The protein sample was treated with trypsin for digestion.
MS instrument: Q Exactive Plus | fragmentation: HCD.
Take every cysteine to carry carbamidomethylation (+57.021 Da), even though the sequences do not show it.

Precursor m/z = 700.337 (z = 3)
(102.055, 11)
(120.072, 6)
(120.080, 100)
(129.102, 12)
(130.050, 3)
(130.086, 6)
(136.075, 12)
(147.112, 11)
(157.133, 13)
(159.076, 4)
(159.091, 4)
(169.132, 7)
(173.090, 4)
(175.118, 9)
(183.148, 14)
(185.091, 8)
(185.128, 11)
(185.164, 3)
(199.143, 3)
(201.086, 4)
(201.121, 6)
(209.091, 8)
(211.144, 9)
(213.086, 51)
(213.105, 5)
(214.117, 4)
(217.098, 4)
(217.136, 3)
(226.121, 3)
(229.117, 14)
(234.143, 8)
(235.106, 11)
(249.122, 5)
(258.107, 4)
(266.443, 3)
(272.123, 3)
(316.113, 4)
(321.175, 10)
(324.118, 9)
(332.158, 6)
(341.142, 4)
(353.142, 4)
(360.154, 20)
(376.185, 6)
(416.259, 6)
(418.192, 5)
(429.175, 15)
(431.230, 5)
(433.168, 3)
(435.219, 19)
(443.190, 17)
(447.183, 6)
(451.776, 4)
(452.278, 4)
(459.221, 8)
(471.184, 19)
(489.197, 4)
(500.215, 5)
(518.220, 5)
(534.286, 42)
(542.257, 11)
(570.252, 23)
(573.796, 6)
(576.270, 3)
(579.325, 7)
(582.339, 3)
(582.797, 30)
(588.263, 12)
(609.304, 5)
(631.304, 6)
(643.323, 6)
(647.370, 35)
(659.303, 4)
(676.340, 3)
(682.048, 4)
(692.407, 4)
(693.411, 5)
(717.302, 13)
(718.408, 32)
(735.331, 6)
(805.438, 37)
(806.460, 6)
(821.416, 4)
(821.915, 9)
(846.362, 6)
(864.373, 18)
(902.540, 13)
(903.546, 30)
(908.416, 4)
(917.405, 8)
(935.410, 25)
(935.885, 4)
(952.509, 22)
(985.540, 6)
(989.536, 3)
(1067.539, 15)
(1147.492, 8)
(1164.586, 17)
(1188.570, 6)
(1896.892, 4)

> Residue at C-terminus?
Lysine, K.

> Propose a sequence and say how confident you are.
EPDFVEFAPDFSAIVNSSK, 99%

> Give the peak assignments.
102.055 is a1, 120.080 is imm F, 129.102 is y1-H2O, 130.086 is y1-NH3, 147.112 is y1, 157.133 is internal-AI-CO, 159.076 is internal-SA, 185.091 is internal-PD-CO, 185.128 is internal-AI, 201.121 is internal-VE-CO, 209.091 is b2-H2O, 213.086 is internal-PD, 214.117 is internal-VN, 217.098 is internal-FS-H2O, 229.117 is internal-VE, 234.143 is y2, 235.106 is internal-FS, 321.175 is y3, 324.118 is b3-H2O, 360.154 is internal-PDF, 376.185 is internal-FVE, 418.192 is y4-NH3, 435.219 is y4, 447.183 is internal-PDFS, 459.221 is internal-PDFV, 471.184 is b4-H2O, 489.197 is b4, 518.220 is internal-PDFSA, 534.286 is y5, 570.252 is b5-H2O, 573.796 is y11-H2O^2, 582.797 is y11^2, 588.263 is b5, 609.304 is y12-H2O^2, 631.304 is internal-PDFSAI, 647.370 is y6, 717.302 is b6, 718.408 is y7, 735.331 is internal-PDFVEF, 805.438 is y8, 846.362 is b7-H2O, 864.373 is b7, 917.405 is b8-H2O, 935.410 is b8, 952.509 is y9, 1067.539 is y10, 1147.492 is b10, 1164.586 is y11

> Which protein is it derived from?
Nudix hydrolase domain-containing protein (AXG93_3102s1020, A0A176WB02), residues 252 to 270.